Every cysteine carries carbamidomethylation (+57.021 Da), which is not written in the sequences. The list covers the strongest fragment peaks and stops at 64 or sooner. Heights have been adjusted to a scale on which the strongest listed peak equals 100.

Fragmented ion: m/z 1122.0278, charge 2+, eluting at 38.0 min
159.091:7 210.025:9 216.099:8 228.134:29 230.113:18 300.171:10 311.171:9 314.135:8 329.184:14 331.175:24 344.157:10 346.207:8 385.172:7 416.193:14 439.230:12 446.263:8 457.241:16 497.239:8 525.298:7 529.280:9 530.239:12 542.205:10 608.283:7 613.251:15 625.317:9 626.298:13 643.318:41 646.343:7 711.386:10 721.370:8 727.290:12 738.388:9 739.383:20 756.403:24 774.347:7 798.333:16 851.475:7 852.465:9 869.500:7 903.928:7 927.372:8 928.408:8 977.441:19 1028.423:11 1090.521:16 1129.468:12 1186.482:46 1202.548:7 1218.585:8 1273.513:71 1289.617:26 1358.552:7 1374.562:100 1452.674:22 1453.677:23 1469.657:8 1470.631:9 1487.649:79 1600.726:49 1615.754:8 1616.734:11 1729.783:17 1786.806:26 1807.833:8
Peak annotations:
b4	344.157
y4	446.263
b6-NH3	497.239
y6	646.343
b8-NH3	774.347
y9	977.441
y10	1090.521
y11	1218.585
y12	1289.617
y13	1452.674
y13 isotope	1453.677
y14	1615.754
y15	1729.783
What it could be:
1. ANTGGINYYAQLTDDAEGLEK	moderate
2. ANTGIGNYYAQLTDDAEGLEK	very weak
The peaks leave doubt about the order of one residue pair.

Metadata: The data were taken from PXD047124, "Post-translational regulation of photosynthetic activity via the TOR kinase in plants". The sample comes from Nicotiana benthamiana. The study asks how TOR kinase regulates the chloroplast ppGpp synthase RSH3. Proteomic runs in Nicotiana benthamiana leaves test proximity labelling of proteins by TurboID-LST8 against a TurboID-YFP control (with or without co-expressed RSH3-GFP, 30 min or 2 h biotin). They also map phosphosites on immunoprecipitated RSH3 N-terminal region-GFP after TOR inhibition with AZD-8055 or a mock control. Sample conditions: material: leaf; treatment: biotin labelling; time: 30 min; extract: streptavidin enrichment of biotinylated proteins. Protease for the digest: trypsin. Acquired on Q Exactive with HCD.